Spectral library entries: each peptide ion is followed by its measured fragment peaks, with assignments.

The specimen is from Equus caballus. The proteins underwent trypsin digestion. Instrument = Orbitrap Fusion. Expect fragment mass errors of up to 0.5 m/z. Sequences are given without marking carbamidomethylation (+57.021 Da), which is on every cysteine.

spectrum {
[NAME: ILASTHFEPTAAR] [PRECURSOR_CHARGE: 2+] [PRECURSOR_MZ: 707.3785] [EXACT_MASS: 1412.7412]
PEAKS
464.6 <15>
515.3 <37> y5
547.9 <17>
558.7 <21>
585.4 <15>
594.5 <49> y11 2+
623.4 <19> b6
644.4 <23> y6
650.9 <26> y12 2+
654.4 <28>
662.3 <12>
672.4 <14>
675.6 <38>
677.8 <20>
680.6 <31>
682.2 <11>
684.3 <19>
685.6 <16>
686.8 <81>
688.1 <15>
689.3 <33>
690.1 <45>
691.4 <26>
692.4 <16>
695.1 <33>
696.1 <24>
697.2 <16>
698.1 <100> precursor-H2O 2+
698.8 <35>
700.5 <20>
780.6 <18>
791.4 <52> y7
792.4 <16> y7 iso1
830.9 <12>
832.1 <12>
859.8 <12>
899.5 <22> b8
928.5 <31> y8
929.5 <14> y8 iso1
951.7 <15>
}
Probability: 99%